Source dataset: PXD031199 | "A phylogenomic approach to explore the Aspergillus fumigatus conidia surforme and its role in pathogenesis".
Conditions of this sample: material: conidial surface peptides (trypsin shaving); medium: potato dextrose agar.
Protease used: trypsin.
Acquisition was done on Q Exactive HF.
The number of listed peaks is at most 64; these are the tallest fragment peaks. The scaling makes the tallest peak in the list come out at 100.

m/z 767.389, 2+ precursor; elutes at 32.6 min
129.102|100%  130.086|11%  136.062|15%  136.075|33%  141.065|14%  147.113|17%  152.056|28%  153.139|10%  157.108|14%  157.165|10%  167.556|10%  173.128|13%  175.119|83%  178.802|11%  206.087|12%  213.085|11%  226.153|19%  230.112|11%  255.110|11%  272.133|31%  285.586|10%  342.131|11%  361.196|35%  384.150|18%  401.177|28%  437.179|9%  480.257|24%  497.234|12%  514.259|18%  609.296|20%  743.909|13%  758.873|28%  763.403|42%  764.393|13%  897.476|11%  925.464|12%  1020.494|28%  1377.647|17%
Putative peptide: RDELPKGEEAAYR
Est. probability: 0.99
Molecular formula: C65H104N20O23 | Theoretical neutral mass: 1532.7583 Da | Share of listed intensity explained: 54% | Bond coverage: 7 of 12 | Precursor neutral mass: 1532.763 Da
Marked peaks: 175.119 = y1, 361.196 = b6-H2O 2+, 136.075 = immonium Y, 272.133 = b2, 401.177 = b3, 758.873 = p-NH3 2+, 1020.494 = y9, 480.257 = y4, 609.296 = y5, 226.153 = PK internal, 384.150 = b3-NH3, 514.259 = b4, 1377.647 = y12, 157.108 = y1-H2O, 925.464 = b8, 497.234 = b4-NH3, 255.110 = b2-NH3, 897.476 = a8